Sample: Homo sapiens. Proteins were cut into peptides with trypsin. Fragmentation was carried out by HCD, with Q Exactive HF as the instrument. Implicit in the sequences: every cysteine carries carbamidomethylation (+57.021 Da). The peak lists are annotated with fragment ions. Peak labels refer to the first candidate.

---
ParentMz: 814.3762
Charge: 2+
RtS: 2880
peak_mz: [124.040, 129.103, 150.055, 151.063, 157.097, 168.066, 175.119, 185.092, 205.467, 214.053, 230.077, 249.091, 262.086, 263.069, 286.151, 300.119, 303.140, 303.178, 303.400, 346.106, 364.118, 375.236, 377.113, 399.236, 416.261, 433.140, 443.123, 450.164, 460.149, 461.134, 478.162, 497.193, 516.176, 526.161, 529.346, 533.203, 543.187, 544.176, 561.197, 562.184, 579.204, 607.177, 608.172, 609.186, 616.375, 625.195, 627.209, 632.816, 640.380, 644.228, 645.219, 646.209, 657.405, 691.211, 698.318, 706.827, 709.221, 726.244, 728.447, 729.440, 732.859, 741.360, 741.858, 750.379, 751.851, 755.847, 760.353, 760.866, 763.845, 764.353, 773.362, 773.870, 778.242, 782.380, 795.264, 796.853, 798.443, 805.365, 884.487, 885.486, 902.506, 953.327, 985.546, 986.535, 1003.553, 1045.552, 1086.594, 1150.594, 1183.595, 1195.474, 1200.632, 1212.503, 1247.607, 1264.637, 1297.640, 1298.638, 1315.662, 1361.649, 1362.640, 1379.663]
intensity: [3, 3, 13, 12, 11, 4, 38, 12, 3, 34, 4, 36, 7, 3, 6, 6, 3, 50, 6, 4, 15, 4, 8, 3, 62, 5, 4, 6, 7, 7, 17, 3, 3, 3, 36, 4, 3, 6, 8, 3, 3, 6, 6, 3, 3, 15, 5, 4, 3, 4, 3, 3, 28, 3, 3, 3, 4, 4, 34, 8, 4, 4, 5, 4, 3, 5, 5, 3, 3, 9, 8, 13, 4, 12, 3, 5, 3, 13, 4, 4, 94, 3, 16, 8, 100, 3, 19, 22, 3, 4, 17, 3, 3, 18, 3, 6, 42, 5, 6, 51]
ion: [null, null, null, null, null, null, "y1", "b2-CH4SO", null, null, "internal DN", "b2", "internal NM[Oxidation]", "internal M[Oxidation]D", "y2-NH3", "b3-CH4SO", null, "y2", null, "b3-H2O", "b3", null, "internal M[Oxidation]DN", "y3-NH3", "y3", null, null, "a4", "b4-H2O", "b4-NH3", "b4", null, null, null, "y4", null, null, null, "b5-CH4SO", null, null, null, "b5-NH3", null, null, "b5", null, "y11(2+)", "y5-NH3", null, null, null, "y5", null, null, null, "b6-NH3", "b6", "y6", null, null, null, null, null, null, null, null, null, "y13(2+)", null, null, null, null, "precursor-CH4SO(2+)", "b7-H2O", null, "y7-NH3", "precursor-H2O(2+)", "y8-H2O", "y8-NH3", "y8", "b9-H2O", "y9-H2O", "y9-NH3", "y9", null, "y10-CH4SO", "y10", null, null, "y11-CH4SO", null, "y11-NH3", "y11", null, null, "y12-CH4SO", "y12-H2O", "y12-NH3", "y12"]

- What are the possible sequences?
  TM[Oxidation]DNM[Oxidation]TSSAQIIQR
Posterior probability: 99%
Lower-ranked matches: -

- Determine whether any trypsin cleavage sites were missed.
  The peptide contains none.

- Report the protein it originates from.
  RNA-binding protein 7 (RBM7, Q9Y580), residues 120 to 133.

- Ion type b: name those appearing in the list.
  b2, b3, b4, b5 and b6.

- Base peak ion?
  m/z 1003.553, ion y9, the last 9 residues (TSSAQIIQR), charge 1+.